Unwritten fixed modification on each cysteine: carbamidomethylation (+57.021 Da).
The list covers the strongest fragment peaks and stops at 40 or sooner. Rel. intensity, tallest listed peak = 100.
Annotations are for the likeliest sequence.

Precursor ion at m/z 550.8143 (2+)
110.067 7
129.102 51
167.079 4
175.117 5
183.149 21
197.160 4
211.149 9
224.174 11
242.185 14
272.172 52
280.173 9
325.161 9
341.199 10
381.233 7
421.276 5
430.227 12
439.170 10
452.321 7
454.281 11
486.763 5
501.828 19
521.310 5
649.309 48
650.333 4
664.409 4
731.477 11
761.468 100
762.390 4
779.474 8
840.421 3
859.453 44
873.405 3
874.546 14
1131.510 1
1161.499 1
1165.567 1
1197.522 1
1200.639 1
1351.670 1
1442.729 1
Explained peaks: 175.117 (y1); 224.174 (b2-H2O); 242.185 (b2); 272.172 (y2); 325.161 (y5^2); 341.199 (y3-H3PO4); 381.233 (y7-H3PO4^2); 430.227 (y7^2); 439.170 (y3); 452.321 (b4); 454.281 (y4-H3PO4); 486.763 (y8^2); 501.828 (p-H3PO4^2); 649.309 (y5); 664.409 (y6-H3PO4); 731.477 (b7-H3PO4); 761.468 (y7-H3PO4); 762.390 (y6); 859.453 (y7); 874.546 (y8-H3PO4)
Candidate peptides:
  KLPLPLS[+79.9663]PR | near certain, 99%
Chemical formula: C48H86N13O14P
Theoretical neutral mass: 1099.6155 Da
Matched intensity: 73%
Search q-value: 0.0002
Measured neutral mass: 1099.614 Da
Residues whose order the peaks leave open: P5-L6

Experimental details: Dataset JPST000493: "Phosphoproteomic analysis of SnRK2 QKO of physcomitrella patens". Experimental condition: organism: Physcomitrella patens. Proteins were digested with trypsin. The instrument in this experiment was TripleTOF 5600.